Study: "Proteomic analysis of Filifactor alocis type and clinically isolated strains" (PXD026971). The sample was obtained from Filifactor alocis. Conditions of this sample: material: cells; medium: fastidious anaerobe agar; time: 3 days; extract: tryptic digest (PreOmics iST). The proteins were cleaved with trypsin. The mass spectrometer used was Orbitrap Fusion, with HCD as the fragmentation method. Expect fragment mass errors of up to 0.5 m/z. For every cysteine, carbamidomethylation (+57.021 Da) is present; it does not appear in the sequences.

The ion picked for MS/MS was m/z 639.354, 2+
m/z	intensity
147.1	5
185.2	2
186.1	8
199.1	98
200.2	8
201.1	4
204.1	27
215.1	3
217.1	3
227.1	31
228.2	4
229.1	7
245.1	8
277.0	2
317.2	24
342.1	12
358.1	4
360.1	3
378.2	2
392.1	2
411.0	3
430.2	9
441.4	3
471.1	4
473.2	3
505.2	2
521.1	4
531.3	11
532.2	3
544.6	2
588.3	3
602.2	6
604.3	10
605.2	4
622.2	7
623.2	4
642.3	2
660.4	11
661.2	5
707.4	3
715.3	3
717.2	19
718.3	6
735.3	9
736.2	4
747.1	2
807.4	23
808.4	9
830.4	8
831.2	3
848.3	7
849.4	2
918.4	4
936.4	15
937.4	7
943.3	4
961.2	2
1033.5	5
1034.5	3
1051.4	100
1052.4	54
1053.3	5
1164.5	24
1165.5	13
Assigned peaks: [(147.1, "y1"), (204.1, "y2"), (317.2, "y3"), (430.2, "y4"), (531.3, "y5"), (660.4, "y6"), (807.4, "y7"), (936.4, "y8"), (1051.4, "y9"), (1164.5, "y10"), (227.1, "b2"), (342.1, "b3"), (471.1, "b4"), (747.1, "b6"), (848.3, "b7"), (186.1, "y2-H2O"), (642.3, "y6-H2O"), (918.4, "y8-H2O"), (1033.5, "y9-H2O"), (830.4, "b7-H2O"), (199.1, "a2"), (532.2, "y5 13C"), (661.2, "y6 13C"), (808.4, "y7 13C"), (831.2, "b7-H2O 13C"), (849.4, "b7 13C"), (937.4, "y8 13C"), (1052.4, "y9 13C"), (1165.5, "y10 13C")]
Suggested sequence: ILDEFETIIGK - high, 99%
Modified residues: none; Bond coverage: 10 of 10; Organism: Filifactor alocis; Neutral mass: 1276.693 Da